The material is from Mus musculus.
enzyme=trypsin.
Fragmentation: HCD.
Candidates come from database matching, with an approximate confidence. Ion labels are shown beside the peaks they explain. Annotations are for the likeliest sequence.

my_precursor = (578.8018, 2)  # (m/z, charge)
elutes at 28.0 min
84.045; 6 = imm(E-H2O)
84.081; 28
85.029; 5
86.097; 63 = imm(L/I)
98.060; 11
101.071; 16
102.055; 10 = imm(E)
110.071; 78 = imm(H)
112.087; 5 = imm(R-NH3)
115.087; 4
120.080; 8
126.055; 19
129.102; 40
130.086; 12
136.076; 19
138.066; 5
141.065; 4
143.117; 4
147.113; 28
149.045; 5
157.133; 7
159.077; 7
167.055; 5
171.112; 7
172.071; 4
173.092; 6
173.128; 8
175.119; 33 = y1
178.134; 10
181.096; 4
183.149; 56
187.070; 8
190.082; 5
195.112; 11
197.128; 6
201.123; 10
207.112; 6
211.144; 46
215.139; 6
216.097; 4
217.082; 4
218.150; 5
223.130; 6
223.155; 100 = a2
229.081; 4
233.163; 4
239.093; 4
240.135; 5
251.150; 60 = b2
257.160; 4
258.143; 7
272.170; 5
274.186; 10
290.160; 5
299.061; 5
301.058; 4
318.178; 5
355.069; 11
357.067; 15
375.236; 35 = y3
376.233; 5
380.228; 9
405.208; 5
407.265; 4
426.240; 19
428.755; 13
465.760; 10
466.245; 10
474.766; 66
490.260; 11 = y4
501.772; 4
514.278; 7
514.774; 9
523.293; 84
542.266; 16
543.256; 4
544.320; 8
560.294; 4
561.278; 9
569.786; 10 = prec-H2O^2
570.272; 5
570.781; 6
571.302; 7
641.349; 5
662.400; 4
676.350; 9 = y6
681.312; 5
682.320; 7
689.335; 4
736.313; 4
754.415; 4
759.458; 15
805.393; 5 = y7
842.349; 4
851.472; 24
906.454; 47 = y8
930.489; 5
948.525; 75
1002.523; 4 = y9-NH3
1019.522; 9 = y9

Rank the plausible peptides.
HITESVN(deam)SIR
Match confidence: 99%
Close rivals: none in contention

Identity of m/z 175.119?
The peak at m/z 175.119 comes from y1, that is, the last residue (R), charge 1+.